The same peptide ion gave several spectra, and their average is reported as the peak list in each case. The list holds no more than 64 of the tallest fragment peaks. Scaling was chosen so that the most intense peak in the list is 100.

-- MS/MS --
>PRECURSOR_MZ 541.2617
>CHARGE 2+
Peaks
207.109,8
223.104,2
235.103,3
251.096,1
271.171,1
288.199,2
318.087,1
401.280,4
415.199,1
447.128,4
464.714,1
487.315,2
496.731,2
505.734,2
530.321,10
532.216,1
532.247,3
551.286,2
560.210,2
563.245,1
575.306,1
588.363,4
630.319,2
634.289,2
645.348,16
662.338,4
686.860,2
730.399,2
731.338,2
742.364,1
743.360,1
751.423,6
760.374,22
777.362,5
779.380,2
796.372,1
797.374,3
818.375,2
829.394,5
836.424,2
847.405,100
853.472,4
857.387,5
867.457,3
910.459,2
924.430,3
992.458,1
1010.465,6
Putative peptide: AYSDDEIIR
Reliability: almost certain
Modified residues: none
Molecular formula: C46H72N12O18
Theoretical neutral mass: 1080.5088 Da
Explained intensity: 74%
Cleavages seen: 7 of 8
Residues the ladder does not order: I8-R9
Ions assigned:
207.109: a2
223.104: int. YS-CO
235.103: b2
251.096: int. YS
271.171: y2-NH3
288.199: y2
318.087: int. SDD
401.280: y3
415.199: y7-H2O²⁺
447.128: int. SDDE
496.731: y8-H2O²⁺
505.734: y8²⁺
530.321: y4
532.247: precursor-H2O²⁺
645.348: y5
742.364: y6-H2O
760.374: y6
829.394: y7-H2O
847.405: y7
992.458: y8-H2O
1010.465: y8

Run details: Species: Zea mays. Fragmentation technique: CID.